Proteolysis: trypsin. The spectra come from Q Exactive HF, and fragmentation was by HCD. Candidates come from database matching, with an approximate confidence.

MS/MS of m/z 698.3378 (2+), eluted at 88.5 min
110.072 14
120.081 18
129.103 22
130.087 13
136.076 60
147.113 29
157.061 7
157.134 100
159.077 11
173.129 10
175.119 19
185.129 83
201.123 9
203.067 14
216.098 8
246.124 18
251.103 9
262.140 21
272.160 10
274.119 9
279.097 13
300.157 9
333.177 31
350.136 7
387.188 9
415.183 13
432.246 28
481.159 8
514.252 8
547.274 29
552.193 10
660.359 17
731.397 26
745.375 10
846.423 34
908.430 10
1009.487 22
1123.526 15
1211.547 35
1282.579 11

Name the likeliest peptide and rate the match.
LASDYDALDVAN[+0.9840]K [very high, 99%]

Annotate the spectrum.
157.134 is a(2) | 185.129 is b(2) | 136.076 is Y immonium | 1211.547 is y(11) | 846.423 is y(8) | 333.177 is y(3) | 147.113 is y(1) | 547.274 is y(5) | 432.246 is y(4) | 731.397 is y(7) | 129.103 is y(1)-H2O | 1009.487 is y(9) | 262.140 is y(2) | 660.359 is y(6) | 203.067 is SD internal | 415.183 is DALD internal | 130.087 is y(1)-NH3 | 279.097 is DY internal | 159.077 is AS internal | 1282.579 is y(12) | 272.160 is b(3) | 300.157 is DAL internal | 251.103 is DY-CO internal | 387.188 is b(4) | 481.159 is SDYD internal | 350.136 is YDA internal

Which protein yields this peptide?
Large ribosomal subunit protein uL23B (rpl-23A.2, Q20647, Caenorhabditis elegans), residues 130 to 142.

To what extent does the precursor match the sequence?
With a calculated m/z of 698.3355, the error comes to +3.2 ppm.

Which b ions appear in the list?
b2, b3 and b4.

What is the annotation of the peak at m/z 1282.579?
m/z 1282.579 is y(12): the last 12 residues (ASDYDALDVANK), charge 1+.